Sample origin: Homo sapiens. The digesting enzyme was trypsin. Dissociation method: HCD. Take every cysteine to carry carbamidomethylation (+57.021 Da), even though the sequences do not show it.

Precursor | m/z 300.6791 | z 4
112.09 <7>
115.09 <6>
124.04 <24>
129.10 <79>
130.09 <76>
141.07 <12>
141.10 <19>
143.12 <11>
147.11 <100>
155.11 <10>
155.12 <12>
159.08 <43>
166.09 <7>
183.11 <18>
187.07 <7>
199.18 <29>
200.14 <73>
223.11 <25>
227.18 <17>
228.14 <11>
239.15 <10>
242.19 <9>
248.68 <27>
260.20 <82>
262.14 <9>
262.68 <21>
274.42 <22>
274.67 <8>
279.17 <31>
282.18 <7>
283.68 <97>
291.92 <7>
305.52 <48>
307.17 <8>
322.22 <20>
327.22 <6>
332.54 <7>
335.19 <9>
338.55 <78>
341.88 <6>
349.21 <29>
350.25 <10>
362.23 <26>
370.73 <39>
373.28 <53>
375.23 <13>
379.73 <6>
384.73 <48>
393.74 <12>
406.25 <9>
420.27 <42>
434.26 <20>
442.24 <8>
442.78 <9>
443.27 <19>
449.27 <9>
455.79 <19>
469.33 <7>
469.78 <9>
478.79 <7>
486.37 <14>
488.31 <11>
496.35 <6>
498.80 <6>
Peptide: DAVRDGLRAVK
Posterior probability: 99%
Lower-ranked matches: none found
Elemental formula: C50H90N18O16 | Calculated monoisotopic mass: 1198.6782 Da | Precursor mass error: +7.5 ppm | Bonds covered: 6 of 10 | Protein's organism: Homo sapiens | Measured neutral mass: 1198.687 Da
Assigned peaks: [(112.09, "Imm-R-NH3"), (129.10, "y1-H2O"), (130.09, "y1-NH3"), (147.11, "y1"), (159.08, "a2"), (187.07, "b2"), (305.52, "y8 3+"), (322.22, "y6 2+"), (327.22, "int. AVR"), (338.55, "y9 3+"), (362.23, "y10 3+"), (379.73, "y7 2+"), (442.24, "b4"), (449.27, "y8-NH3 2+"), (498.80, "y9-NH3 2+")]